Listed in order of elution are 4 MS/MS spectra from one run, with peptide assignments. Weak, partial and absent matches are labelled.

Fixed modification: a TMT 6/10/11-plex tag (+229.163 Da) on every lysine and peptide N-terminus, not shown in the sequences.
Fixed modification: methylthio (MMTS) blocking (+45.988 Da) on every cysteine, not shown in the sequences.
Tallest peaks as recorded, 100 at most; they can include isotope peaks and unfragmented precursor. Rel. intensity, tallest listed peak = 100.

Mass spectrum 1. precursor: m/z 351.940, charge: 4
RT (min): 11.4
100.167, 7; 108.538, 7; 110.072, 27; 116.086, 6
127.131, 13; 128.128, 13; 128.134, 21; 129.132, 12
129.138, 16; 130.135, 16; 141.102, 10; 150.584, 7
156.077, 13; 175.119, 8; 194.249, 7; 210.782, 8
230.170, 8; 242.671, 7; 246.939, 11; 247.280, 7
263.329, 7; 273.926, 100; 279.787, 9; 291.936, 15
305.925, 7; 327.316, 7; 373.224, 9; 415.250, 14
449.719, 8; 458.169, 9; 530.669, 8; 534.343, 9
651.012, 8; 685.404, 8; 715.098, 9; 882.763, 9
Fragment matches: none made
Interpretation: no reliable match

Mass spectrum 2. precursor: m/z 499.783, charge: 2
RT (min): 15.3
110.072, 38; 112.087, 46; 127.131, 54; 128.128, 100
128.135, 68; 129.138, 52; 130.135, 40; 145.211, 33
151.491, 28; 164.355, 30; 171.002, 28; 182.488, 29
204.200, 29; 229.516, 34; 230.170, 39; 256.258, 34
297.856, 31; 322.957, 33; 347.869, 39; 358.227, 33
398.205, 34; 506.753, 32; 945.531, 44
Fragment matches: none made
Interpretation: unidentified

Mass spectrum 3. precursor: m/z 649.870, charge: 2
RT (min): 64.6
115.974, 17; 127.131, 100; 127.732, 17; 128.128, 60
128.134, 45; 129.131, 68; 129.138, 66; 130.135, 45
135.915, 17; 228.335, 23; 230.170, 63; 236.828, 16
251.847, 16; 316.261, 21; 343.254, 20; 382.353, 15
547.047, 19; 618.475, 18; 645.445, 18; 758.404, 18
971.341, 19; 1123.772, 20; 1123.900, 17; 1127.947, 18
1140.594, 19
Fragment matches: none made
Interpretation: no reliable match

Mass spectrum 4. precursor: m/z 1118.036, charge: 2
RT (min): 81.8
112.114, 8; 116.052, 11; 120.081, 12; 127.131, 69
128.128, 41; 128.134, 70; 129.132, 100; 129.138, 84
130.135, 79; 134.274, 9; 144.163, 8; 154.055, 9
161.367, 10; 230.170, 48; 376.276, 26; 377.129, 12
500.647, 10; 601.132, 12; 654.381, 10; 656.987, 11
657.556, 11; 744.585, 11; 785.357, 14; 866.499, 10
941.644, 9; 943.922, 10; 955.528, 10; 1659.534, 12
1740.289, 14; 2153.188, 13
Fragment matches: none made
Interpretation: none found

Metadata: In terms of species, the sample is from Oryctolagus cuniculus. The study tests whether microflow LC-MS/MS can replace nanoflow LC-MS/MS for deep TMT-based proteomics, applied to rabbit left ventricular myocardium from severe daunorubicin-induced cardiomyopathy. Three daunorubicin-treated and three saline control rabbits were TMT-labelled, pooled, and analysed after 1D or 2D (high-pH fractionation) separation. Sample conditions: strain: New Zealand White; material: left ventricular myocardium; tmt channels: daunorubicin-treated and saline control, 3 animals each. Proteolytic enzyme: trypsin. Instrument: Q Exactive, HCD.